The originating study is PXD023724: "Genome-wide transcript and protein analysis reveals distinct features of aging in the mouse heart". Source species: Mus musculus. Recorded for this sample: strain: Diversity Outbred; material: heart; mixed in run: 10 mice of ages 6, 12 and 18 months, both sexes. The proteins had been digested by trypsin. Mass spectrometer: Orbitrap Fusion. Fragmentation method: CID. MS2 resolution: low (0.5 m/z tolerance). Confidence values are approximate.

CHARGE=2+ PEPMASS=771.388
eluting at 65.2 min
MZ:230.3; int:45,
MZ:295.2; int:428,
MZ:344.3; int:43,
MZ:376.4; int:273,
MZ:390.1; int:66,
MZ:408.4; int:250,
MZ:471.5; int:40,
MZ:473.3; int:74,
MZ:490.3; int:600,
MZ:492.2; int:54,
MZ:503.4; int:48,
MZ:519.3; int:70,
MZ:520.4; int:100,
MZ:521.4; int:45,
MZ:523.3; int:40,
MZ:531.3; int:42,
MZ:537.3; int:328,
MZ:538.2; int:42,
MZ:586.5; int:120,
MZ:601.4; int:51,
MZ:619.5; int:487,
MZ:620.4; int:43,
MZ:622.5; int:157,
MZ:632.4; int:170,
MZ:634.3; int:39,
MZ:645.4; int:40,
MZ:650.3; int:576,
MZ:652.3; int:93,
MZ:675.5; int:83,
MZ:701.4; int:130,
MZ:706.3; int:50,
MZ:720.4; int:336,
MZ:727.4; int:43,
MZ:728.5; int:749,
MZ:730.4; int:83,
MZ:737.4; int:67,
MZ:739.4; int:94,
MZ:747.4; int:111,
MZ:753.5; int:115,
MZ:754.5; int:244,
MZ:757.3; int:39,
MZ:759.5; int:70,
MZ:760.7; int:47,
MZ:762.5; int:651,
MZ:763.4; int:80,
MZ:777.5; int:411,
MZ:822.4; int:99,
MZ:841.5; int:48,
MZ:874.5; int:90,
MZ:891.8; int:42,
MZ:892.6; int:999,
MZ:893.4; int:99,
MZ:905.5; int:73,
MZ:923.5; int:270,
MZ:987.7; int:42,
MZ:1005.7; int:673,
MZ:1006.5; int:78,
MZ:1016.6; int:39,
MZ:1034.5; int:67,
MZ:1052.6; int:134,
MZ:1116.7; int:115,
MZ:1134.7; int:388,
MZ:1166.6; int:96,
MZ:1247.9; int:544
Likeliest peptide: FM(+15.99)IELDGTENK(+229.16) (near certain, 99%)
Molecular formula: C64[13C]4H109N14[15N]O23S; Explained intensity: 76%; Bond coverage: 9 of 10; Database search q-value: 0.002; Taxon: Mus musculus; Precursor neutral mass: 1540.761 Da
Fragment assignments: 892.6 y6, 1005.7 y7, 762.5 precursor-H2O 2+, 490.3 y2, 650.3 b5, 1247.9 y9, 619.5 y3, 295.2 b2, 777.5 y5, 1134.7 y8, 720.4 y4, 537.3 b4, 376.4 y1, 923.5 b8, 408.4 b3, 632.4 b5-H2O, 1052.6 b9, 1116.7 y8-H2O, 747.4 b6-H2O, 893.4 y6 isotope, 822.4 b7, 1166.6 b10, 874.5 y6-H2O, 1006.5 y7 isotope, 473.3 y2-NH3, 905.5 b8-H2O, 519.3 b4-H2O, 759.5 y5-H2O, 1034.5 b9-H2O, 737.4 a6, 601.4 y3-H2O, 503.4 y7 2+, 620.4 y3 isotope, 987.7 y7-H2O, 538.2 b4 isotope